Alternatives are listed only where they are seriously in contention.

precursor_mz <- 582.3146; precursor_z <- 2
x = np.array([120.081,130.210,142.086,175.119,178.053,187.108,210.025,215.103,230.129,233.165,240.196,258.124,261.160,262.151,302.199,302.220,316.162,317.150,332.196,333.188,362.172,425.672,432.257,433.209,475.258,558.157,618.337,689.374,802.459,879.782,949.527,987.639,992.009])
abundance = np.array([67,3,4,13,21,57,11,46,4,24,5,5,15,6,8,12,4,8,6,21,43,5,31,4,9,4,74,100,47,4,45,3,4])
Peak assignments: y1 175.119, y2 262.151, y3 333.188, y4 432.257, y5 618.337, y6 689.374, y7 802.459, y8 949.527, b2 215.103, b3 362.172, b4 475.258, y3-NH3 316.162, a2 187.108, internal AW-CO 230.129, internal FL-CO 233.165, internal AW 258.124, internal FL 261.160, internal FLA 332.196, imm(F) 120.081
Rank 1: DVFLAWVASR
Reliability: 99%
Modified residues: none
Theoretical neutral mass: 1162.6135 Da
Share of listed intensity explained: 87%
Taxon: Homo sapiens
Observed mass: 1162.615 Da
Stretches of unproven order: D1-V2

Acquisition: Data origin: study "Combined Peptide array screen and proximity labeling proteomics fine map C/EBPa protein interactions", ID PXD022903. Sample source (organism): Homo sapiens. Recorded for this sample: strain: NB4; material: cells; extract: neutravidin pulldown of biotinylated proteins; method: BioID, label-free DDA, Q Exactive HF-X. Digestion enzyme: trypsin. Tandem mass spectra were obtained by HCD.